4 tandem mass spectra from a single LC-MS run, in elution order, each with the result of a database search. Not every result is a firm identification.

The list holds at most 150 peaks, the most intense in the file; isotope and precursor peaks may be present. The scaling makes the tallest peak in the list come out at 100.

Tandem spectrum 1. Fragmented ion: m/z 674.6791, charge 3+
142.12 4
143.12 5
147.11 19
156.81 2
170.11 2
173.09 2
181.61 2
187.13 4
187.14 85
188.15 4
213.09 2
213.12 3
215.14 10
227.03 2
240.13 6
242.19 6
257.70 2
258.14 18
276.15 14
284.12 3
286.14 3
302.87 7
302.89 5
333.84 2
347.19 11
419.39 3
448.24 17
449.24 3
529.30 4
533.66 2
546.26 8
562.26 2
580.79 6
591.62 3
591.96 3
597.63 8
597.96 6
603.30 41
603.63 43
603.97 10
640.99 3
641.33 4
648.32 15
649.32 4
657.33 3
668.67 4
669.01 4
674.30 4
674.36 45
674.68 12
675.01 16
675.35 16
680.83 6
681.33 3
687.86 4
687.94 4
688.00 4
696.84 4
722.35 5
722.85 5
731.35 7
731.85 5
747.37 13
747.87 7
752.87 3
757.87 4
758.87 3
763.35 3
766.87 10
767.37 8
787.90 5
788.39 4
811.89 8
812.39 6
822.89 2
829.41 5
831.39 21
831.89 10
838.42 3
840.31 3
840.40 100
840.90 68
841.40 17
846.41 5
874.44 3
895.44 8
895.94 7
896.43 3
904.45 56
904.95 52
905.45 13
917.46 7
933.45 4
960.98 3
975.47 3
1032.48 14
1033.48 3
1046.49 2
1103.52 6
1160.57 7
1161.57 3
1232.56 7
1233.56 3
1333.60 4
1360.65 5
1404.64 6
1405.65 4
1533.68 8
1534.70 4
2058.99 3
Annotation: y1 +K 147.11, y2 +E 276.15, y3 +A 347.19, y4 +T 448.24, y6 +AE 648.32, y7 +D 763.35, y9 +AV 933.45, y14++ 747.37, y15++ +W 840.40, y16++ +K 904.45, y16+++ 603.30, y17++ +L 960.98, b2 +TL 215.14, b12++ 687.86, b14++ +AE 787.90, b15++ +T 838.42, y2-H2O 258.14, y15-H2O++ 831.39, y16-H2O++ 895.44, b5-NH3 641.33, b15-H2O++ 829.41, a2 187.14, precursor-H2O+++ 668.67, precursor+++ 674.68, TA internal 173.09, LK internal 242.19, AVD internal 286.14, a2 iso1 188.15, y4 iso1 449.24, y16+++ iso1 603.63, y16+++ iso2 603.97, y6 iso1 649.32, precursor-H2O+++ iso1 669.01, precursor+++ iso1 675.01, y14++ iso1 747.87, y15-H2O++ iso1 831.89, y15++ iso1 840.90, y15++ iso2 841.40, y16-H2O++ iso1 895.94, y16-H2O++ iso2 896.43, y16++ iso1 904.95, y16++ iso2 905.45
Proposed peptides:
- TLKWETTTKAVDAETAEK 0.75
Observed mass: 2021.015 Da

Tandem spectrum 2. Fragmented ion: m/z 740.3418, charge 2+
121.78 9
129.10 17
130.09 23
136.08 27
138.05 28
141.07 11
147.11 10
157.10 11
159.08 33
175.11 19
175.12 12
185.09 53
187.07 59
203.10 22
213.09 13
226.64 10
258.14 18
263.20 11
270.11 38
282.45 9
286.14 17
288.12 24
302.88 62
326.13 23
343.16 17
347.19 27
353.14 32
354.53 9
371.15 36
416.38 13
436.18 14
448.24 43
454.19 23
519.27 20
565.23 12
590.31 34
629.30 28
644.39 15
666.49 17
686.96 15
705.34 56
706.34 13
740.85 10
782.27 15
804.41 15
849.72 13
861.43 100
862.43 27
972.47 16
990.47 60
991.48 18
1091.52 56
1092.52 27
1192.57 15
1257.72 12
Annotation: y1 +K 147.11, y3 +AE 347.19, y4 +T 448.24, y5 +A 519.27, y6 +A 590.31, y7 +D 705.34, y8 +V 804.41, y9 +G 861.43, y10 +E 990.47, y11 +T 1091.52, y12 +T 1192.57, b2 +GE 187.07, b3 +T 288.12, y1-H2O 129.10, y1-NH3 130.09, y2-H2O 258.14, b3-H2O 270.11, b4-H2O 371.15, a2 159.08, GV internal 157.10, TT-CO internal 175.11, TT-H2O internal 185.09, TT internal 203.10, EGV internal 286.14, GVDA internal 343.16, y7 iso1 706.34, y9 iso1 862.43, y10 iso1 991.48, y11 iso1 1092.52
Proposed peptides:
- GETTTEGVDAATAEK 0.75
Observed mass: 1478.669 Da

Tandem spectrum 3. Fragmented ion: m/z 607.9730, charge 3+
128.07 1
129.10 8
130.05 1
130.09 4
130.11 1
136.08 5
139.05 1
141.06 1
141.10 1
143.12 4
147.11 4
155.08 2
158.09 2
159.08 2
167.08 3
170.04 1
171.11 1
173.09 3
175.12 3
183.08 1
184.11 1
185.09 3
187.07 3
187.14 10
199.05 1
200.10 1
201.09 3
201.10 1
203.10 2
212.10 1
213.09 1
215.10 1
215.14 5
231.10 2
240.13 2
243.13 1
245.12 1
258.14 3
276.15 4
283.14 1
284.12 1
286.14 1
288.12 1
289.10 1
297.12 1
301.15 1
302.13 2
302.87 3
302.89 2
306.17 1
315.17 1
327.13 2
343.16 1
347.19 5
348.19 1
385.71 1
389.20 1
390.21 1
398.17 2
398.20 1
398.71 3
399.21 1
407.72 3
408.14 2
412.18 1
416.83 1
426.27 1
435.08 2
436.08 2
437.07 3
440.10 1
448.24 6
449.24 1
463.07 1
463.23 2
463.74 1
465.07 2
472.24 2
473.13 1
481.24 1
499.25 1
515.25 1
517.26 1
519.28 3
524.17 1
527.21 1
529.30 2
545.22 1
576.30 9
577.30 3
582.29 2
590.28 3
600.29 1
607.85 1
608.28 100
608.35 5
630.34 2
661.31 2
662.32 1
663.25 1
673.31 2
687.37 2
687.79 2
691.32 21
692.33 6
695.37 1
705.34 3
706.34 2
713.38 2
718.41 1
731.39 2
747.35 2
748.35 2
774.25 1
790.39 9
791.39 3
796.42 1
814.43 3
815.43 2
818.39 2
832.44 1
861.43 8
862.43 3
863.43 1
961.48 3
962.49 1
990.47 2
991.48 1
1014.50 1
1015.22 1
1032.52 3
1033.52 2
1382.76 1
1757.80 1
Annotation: y1 +K 147.11, y2 +E 276.15, y3 +A 347.19, y4 +T 448.24, y5 +A 519.28, y6 +G 576.30, y7 +D 691.32, y8 +V 790.39, y9 +A 861.43, y10 +E 990.47, b2 +TL 215.14, b5 +KGE 529.30, b6 +T 630.34, b7 +T 731.39, b8 +T 832.44, b9 +E 961.48, b9++ 481.24, b10 +A 1032.52, y1-H2O 129.10, y1-NH3 130.09, y2-H2O 258.14, y7-H2O 673.31, b7-H2O 713.38, b8-H2O 814.43, b8-H2O++ 407.72, b9-H2O++ 472.24, b10-H2O 1014.50, a2 187.14, AV-CO internal 143.12, AT-H2O internal 155.08, GE-CO internal 159.08, AV internal 171.11, AT internal 173.09, EA-H2O internal 183.08, TT-H2O internal 185.09, GE internal 187.07, EA internal 201.09, TT internal 203.10, ET-H2O internal 213.09, VD internal 215.10, ET internal 231.10, TEA-H2O internal 284.12, AVD internal 286.14, GET internal 288.12, GATA internal 301.15, TEA internal 302.13, KGE internal 315.17, AVDG internal 343.16, y1-H2O iso1 130.11, y4 iso1 449.24, y6 iso1 577.30, y7 iso1 692.33, y8 iso1 791.39, b8-H2O iso1 815.43, y9 iso1 862.43, b9 iso1 962.49, y10 iso1 991.48, b10 iso1 1033.52
Proposed peptides:
- TLKGETTTEAVDGATAEK 0.75
Observed mass: 1820.897 Da

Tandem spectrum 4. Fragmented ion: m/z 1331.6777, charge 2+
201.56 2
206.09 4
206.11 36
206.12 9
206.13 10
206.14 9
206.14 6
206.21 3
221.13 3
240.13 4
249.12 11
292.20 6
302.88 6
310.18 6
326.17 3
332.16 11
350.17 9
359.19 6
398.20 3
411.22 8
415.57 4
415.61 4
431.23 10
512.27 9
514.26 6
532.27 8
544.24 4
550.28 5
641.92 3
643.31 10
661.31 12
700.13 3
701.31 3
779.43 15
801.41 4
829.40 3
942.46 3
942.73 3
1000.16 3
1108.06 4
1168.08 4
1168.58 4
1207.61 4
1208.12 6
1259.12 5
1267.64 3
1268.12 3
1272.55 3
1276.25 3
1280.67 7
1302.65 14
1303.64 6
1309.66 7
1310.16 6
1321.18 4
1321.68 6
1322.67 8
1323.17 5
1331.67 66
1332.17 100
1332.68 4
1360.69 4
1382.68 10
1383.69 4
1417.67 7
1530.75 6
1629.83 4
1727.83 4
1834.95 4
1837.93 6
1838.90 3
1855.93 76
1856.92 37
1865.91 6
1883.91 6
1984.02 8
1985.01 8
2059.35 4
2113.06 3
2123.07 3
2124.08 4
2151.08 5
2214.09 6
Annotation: y2 +YK 310.18, y3 +T 411.22, y4 +T 512.27, y7 +PAV 779.43, y12 1280.67, y13 +D(na) 1417.67, y14 +I 1530.75, y15 +V 1629.83, y17 +PE 1855.93, y18 +K 1984.02, y19 +E 2113.06, y20 +T 2214.09, y22++ +TV 1207.61, b2 +TF 249.12, b3 +T 350.17, b5 +VT 550.28, b12 1382.68, b17 1883.91, b17++ 942.46, b20 +PAV 2151.08, y17-H2O 1837.93, y17-NH3 1838.90, b3-H2O 332.16, b4-H2O 431.23, b5-H2O 532.27, b6-H2O 661.31, b17-H2O 1865.91, b22-H2O++ 1168.08, a2 221.13, a20 2123.07, precursor-H2O++ 1322.67, precursor++ 1331.67, PEV internal 326.17, TEK internal 359.19, b22-H2O++ iso1 1168.58, precursor-H2O++ iso1 1323.17, precursor++ iso1 1332.17, precursor++ iso2 1332.68, b12 iso1 1383.69, y17 iso1 1856.92, y18 iso1 1985.01, a20 iso1 2124.08
Proposed peptides:
- TFTVTEKPEVIDASELTPAVTTYK plus a sodium ion in place of a proton (+21.982 Da), site not determined 0.90
Observed mass: 2661.341 Da

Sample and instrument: Taxonomy: Mus musculus. Sample conditions: genotype: wild type; treatment: anti-DBT antibody pull-down. Cleaved with trypsin. The mass spectrometer used was Q Exactive, with HCD as the fragmentation method.